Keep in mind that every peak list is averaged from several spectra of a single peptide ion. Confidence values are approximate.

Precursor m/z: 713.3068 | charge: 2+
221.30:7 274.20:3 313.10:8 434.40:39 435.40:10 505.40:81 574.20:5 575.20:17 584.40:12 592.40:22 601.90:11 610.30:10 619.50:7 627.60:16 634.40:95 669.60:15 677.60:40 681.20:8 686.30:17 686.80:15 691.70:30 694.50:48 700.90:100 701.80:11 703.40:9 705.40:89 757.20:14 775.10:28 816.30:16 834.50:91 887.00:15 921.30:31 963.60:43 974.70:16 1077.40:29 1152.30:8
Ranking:
  FSNNEEAEAC(cam)VR | confident, 99%
Calculated monoisotopic mass: 1424.5990 Da
Matched intensity: 55%
Backbone bonds with an ion: 8 of 11
From protein: Splicing factor U2AF-associated protein 2 (uap2, O43120)
Residues whose order the peaks leave open: F1-N3, V11-R12
Peak identities:
y5	634.40
y7	834.50
y6	705.40
y4	505.40
y8	963.60
y3	434.40
b8	921.30
y9	1077.40
b5	592.40
b5-NH3	575.20
b6-H2O	703.40
b10	1152.30
b5-H2O	574.20
y2	274.20

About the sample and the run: The sample material stems from Schizosaccharomyces pombe. The experiment used CID for fragmentation. Fragments were measured at unit resolution, so match them within 0.5 m/z.